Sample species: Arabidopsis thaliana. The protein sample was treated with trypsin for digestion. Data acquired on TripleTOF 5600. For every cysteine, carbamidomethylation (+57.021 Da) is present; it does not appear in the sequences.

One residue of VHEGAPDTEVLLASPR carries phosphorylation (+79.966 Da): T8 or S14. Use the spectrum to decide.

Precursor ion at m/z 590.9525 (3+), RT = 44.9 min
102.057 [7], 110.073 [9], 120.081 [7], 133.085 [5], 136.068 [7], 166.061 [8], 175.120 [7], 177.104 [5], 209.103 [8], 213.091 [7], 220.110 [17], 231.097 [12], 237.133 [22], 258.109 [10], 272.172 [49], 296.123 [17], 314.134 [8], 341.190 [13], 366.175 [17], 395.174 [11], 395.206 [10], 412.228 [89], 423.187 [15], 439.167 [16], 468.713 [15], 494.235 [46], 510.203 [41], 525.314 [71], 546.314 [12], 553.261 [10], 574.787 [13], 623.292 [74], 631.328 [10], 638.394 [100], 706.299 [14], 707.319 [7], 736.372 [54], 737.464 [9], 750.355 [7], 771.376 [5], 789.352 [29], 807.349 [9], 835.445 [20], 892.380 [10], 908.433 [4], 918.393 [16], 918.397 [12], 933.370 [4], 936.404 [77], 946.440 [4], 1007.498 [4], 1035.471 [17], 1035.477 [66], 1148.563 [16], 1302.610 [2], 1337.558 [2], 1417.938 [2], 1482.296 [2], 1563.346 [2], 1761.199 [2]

Compatible with y5 at 623.292, b9 at 936.404 and b10 at 1035.477: S14. Not compatible: T8. With the modification at S14, the peptide reads VHEGAPDTEVLLAS[Phospho]PR.

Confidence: 0.99
Ion assignments: Imm-H at 110.073 | y1 at 175.120 | int(TE) at 231.097 | b2 at 237.133 | int(EGA) at 258.109 | y2 at 272.172 | int(PDT-H2O) at 296.123 | int(PDT) at 314.134 | y3-H3PO4 at 341.190 | b3 at 366.175 | b8-H2O^2+ at 395.174 | y4-H3PO4 at 412.228 | y3 at 439.167 | b9^2+ at 468.713 | b5 at 494.235 | y4 at 510.203 | y5-H3PO4 at 525.314 | b11^2+ at 574.787 | y5 at 623.292 | b12^2+ at 631.328 | y6-H3PO4 at 638.394 | y6 at 736.372 | y7-H3PO4 at 737.464 | b14^2+ at 750.355 | b8-H2O at 789.352 | b8 at 807.349 | y7 at 835.445 | b9-H2O at 918.393 | b9 at 936.404 | b10 at 1035.477 | b11 at 1148.563